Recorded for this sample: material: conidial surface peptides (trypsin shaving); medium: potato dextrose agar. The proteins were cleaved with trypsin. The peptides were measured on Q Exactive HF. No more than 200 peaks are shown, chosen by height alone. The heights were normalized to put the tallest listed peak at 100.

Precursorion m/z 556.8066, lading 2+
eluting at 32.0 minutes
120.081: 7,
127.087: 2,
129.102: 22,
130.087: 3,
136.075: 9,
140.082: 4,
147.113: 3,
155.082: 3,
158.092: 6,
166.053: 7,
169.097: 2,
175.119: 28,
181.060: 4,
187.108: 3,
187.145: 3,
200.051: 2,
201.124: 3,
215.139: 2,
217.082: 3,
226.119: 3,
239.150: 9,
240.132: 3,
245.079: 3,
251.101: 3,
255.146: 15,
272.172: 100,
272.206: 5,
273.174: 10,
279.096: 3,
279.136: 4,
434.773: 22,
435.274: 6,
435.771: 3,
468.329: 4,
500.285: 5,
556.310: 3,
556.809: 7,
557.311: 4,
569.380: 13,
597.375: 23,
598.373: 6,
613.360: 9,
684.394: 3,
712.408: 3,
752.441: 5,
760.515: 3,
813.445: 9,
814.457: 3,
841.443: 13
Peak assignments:
175.12: y1
272.17: y2
500.29: y4
613.36: y5
434.77: y7++
245.08: b2
712.41: b6
841.44: b7
158.09: y1-NH3
255.15: y2-NH3
752.44: y6-NH3
217.08: a2
813.45: a7
556.81: prec++
468.33: internal VRIV
273.17: y2 isotope
435.27: y7++ isotope
557.31: prec++ isotope
Rank 1: EDVRIVEPR 0.98
Modified residues: none; Formula: C47H81N15O16; Precursor mass error: +0.1 ppm; Matched intensity: 60%; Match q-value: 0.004; Observed mass: 1111.599 Da; Order not fixed by the main ion series: E1-D2, V3-R4